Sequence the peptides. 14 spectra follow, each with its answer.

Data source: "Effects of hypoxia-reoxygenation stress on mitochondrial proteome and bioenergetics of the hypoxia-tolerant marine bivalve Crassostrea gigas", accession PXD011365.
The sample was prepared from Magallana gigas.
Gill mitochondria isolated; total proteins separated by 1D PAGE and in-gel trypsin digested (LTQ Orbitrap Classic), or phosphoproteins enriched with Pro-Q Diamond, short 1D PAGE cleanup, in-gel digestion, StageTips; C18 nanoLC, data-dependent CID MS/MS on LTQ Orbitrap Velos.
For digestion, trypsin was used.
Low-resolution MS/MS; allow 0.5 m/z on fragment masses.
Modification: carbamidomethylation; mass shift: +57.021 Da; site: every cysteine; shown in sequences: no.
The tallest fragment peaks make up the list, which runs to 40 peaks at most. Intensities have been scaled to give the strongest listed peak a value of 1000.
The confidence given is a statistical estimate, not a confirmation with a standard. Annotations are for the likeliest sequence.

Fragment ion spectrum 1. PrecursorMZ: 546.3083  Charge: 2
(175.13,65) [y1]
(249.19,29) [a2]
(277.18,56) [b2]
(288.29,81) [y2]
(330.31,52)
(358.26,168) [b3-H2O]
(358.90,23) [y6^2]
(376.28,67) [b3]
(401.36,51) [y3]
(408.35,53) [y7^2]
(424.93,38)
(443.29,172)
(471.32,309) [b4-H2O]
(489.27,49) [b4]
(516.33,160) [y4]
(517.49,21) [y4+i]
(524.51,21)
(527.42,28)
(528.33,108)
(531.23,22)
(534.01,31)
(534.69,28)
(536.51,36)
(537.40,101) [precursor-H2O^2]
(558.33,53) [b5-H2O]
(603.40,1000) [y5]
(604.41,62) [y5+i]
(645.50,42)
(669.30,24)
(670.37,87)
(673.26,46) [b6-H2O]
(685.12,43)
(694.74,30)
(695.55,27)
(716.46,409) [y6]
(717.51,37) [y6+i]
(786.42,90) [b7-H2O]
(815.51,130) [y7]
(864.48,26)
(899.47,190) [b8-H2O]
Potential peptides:
* EFVISDLIR [high, 99%]

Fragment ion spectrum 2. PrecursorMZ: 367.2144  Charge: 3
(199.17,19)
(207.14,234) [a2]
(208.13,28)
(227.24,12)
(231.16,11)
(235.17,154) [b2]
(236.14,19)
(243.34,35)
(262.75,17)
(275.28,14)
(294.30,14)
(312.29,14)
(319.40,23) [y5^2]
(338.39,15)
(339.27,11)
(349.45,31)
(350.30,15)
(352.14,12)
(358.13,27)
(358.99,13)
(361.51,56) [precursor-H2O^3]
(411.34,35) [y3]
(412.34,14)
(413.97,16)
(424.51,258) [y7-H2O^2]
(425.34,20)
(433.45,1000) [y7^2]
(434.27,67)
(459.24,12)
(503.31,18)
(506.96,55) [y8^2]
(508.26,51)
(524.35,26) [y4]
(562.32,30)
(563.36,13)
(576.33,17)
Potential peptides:
* SFEVLIVHR [high, 99%]

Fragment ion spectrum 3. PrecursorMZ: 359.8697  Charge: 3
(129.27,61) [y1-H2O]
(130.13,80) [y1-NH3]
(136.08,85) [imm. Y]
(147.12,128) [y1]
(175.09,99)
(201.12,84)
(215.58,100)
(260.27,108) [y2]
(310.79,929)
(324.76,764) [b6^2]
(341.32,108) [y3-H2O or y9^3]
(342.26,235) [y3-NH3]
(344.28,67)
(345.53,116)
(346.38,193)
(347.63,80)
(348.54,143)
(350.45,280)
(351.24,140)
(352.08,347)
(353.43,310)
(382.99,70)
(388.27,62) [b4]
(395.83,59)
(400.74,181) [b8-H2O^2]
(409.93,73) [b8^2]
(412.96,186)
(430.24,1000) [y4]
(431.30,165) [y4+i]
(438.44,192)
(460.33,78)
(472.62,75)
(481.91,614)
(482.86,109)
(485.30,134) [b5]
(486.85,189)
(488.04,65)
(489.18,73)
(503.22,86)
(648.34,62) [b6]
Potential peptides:
* GKSDPYAVLK [high, 98%]

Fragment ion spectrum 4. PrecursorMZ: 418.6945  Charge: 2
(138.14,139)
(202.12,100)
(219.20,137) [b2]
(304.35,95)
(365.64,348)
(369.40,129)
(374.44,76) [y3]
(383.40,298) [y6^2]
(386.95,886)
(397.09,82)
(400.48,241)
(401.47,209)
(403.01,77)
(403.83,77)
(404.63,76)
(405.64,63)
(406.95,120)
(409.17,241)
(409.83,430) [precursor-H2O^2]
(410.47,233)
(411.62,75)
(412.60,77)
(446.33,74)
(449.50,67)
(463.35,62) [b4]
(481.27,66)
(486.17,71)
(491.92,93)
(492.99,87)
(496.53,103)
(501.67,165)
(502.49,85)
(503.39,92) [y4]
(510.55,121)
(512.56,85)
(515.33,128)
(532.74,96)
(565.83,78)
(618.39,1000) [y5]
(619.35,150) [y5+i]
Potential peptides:
* AM(ox)DENLK [high, 98%]

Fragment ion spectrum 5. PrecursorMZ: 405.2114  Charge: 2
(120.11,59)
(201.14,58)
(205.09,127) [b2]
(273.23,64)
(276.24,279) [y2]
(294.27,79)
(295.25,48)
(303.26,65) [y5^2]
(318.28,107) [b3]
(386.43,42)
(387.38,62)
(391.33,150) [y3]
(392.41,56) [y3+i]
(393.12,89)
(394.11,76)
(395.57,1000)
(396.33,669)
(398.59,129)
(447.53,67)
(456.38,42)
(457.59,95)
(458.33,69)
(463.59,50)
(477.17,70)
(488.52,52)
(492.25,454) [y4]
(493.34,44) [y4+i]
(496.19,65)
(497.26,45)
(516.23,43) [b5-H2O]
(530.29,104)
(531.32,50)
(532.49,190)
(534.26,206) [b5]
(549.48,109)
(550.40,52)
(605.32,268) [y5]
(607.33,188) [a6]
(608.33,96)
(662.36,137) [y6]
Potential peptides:
* FGLTDTR [high, 99%]

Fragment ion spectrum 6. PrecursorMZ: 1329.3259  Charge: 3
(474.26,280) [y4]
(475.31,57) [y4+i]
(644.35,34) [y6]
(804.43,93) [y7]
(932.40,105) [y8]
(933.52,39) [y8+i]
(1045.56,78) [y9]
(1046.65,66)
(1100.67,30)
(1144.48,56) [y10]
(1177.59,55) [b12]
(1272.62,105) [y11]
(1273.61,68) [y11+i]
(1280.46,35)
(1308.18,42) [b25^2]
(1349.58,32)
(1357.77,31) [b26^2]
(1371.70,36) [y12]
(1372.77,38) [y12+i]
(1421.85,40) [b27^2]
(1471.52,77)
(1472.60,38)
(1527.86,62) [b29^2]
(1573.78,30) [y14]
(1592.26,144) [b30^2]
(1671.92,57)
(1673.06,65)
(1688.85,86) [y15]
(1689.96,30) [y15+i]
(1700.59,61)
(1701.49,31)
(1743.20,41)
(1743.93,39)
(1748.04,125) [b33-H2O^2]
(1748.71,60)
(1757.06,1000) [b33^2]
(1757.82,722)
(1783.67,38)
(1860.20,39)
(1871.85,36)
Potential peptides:
* LHGIPESSVSAVCSFEDIQAAVDTTVQVLQCGIPMAR [fairly high, 90%]

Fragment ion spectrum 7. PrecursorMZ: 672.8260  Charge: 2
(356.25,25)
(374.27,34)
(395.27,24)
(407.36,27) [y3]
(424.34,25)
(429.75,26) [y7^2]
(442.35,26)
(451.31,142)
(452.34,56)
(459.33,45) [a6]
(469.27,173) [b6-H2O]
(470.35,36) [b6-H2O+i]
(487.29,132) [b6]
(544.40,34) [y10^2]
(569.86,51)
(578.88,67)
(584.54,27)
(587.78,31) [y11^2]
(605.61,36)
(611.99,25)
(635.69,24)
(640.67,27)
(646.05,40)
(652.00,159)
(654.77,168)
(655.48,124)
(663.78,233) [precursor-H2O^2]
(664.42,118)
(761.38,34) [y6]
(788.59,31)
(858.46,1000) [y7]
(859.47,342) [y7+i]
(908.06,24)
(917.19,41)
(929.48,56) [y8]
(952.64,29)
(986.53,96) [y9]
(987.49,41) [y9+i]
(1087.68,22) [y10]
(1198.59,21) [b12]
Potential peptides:
* IGSTGAPPQEEMK [high, 99%]

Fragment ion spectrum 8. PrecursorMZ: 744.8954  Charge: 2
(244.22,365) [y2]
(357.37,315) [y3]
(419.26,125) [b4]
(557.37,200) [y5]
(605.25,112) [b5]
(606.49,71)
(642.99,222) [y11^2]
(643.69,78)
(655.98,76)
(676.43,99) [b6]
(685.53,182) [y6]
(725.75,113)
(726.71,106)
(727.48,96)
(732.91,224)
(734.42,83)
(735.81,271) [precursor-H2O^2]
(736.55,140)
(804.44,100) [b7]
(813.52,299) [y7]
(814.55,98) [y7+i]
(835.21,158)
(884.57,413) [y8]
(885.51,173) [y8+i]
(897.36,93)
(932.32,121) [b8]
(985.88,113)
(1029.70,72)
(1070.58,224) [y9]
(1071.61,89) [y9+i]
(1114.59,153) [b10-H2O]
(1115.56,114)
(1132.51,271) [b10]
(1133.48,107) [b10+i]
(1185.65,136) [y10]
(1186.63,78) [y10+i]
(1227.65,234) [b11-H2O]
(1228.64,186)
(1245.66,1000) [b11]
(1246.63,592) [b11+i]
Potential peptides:
* FGVDWAQQTVIPK [high, 99%]

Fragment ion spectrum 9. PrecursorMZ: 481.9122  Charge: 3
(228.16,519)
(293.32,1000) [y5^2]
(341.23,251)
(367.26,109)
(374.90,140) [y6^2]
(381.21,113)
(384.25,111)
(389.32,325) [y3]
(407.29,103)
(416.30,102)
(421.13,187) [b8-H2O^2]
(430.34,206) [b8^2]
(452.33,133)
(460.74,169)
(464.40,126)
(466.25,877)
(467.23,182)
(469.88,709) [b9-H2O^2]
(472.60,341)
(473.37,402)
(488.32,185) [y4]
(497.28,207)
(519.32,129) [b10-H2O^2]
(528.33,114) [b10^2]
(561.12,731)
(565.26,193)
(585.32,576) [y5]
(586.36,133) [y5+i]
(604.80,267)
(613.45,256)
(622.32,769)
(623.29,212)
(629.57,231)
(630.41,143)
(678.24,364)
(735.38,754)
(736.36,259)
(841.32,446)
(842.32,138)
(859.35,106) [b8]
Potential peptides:
* ESGHGIDYPVTIR [fairly high, 90%]

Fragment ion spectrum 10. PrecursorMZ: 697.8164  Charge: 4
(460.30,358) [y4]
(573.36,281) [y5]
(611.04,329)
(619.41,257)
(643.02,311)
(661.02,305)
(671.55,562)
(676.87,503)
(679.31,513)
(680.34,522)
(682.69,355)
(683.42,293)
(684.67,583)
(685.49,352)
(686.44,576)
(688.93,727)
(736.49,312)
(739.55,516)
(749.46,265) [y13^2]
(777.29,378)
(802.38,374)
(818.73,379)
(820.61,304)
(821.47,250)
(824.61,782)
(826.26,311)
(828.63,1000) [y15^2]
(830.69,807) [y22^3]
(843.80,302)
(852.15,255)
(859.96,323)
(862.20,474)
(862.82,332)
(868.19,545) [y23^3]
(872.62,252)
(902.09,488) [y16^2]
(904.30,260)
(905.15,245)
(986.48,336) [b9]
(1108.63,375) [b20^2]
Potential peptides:
* DALTDLLDEFGTDDHEGQNELPESK [fairly high, 90%]
Protein match: Transcriptional activator protein Pur-alpha (CGI_10018991, K1RWS2)

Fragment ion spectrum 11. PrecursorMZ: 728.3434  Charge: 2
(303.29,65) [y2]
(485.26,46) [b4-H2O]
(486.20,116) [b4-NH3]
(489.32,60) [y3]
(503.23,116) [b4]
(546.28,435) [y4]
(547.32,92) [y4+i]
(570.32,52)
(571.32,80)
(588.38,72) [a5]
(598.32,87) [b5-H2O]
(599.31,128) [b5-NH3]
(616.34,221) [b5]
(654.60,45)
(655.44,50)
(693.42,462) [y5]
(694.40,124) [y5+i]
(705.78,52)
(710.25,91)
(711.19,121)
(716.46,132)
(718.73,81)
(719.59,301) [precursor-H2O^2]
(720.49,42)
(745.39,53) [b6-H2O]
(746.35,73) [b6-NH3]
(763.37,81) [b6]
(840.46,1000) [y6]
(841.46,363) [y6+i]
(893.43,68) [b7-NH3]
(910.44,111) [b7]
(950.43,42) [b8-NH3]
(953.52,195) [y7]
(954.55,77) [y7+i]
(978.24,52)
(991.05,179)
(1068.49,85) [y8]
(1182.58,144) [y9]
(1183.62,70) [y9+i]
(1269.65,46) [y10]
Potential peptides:
* WSNDIFFGWQR [high, 99%]
Protein match: Allene oxide synthase-lipoxygenase protein (A0A8W8LDK4)

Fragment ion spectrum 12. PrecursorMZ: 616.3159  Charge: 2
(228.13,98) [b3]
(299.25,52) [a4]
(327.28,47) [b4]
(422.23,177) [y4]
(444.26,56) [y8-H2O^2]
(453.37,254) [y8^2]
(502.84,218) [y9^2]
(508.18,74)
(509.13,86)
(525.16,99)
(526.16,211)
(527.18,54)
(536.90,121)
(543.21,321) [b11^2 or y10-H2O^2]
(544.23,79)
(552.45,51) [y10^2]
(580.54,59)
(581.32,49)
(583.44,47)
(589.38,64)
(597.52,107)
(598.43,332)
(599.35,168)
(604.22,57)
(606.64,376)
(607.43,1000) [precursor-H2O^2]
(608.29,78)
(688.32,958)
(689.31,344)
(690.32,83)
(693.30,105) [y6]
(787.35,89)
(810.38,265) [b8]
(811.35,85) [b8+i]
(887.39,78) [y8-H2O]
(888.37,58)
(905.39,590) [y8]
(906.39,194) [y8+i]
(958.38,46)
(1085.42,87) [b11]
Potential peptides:
* AGVVPDRDSSTK [high, 99%]

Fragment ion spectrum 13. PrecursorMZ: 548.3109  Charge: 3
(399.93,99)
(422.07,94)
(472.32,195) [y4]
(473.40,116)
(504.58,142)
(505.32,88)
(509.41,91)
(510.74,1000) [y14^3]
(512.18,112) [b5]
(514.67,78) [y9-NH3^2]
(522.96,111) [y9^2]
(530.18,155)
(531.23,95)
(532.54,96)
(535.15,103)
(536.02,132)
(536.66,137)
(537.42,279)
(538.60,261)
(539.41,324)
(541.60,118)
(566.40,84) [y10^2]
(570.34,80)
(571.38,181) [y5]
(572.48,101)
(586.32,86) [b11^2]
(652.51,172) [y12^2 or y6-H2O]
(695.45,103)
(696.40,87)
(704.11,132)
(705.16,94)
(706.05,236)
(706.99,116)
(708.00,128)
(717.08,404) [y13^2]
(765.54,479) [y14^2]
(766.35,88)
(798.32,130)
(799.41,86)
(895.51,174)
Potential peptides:
* LPETASMKDVVLAIR [high, 99%]

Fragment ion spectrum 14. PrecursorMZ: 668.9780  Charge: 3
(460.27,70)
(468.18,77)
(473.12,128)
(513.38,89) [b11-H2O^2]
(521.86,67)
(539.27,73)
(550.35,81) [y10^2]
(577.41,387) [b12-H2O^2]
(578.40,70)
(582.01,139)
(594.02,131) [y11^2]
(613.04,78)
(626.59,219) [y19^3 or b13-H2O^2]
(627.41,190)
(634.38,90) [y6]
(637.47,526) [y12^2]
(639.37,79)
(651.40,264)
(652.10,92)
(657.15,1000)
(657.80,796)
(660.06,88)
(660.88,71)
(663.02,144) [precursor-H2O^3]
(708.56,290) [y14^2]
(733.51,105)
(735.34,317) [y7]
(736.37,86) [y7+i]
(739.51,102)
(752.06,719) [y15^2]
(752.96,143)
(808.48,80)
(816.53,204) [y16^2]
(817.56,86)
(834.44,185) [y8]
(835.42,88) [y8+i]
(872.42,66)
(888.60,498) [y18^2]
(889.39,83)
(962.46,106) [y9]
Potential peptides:
* QTGSESAASSHQVTSNNTAK [high, 99%]